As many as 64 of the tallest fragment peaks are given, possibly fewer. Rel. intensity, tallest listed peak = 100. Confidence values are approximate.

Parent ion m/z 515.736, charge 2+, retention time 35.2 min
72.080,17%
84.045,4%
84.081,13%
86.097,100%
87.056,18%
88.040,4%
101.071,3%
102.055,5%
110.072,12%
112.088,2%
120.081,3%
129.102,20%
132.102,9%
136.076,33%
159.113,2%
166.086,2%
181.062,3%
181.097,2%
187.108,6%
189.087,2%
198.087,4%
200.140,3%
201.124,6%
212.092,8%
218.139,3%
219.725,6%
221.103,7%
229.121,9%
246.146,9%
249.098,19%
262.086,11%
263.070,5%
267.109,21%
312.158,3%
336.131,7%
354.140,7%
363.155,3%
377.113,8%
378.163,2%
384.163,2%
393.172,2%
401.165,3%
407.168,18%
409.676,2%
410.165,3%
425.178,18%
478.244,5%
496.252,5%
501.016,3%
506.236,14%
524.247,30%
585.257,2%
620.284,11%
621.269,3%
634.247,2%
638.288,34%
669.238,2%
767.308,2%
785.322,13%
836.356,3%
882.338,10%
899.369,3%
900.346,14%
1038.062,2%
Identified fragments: 72.080 imm(V), 84.045 imm(E-H2O), 86.097 imm(L/I), 87.056 imm(N), 102.055 a1, 110.072 imm(H), 132.102 y1, 229.121 y2-NH3, 246.146 y2, 249.098 b2-H2O, 262.086 int(NM[Oxidation]), 267.109 b2, 336.131 b3-H2O, 354.140 b3, 384.163 b7-H2O^2+, 393.172 b7^2+, 407.168 b4-H2O, 425.178 b4, 496.252 a5, 506.236 b5-H2O, 524.247 b5, 620.284 b6-H2O, 621.269 b6-NH3, 638.288 b6, 767.308 b7-H2O, 785.322 b7, 882.338 b8-NH3, 899.369 b8
Call: EHSAVNM[Oxidation]NL
Estimated probability: 0.99
Calculated monoisotopic mass: 1029.4549 Da; Bonds covered: 7 of 8; Protein's organism: Homo sapiens

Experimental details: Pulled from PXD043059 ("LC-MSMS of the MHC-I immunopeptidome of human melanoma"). Sample species: Homo sapiens. Sample conditions: extract: MHC class I immunoprecipitated peptides. A protease was not used on the sample before the peptides were measured. MS/MS acquired on orbitrap.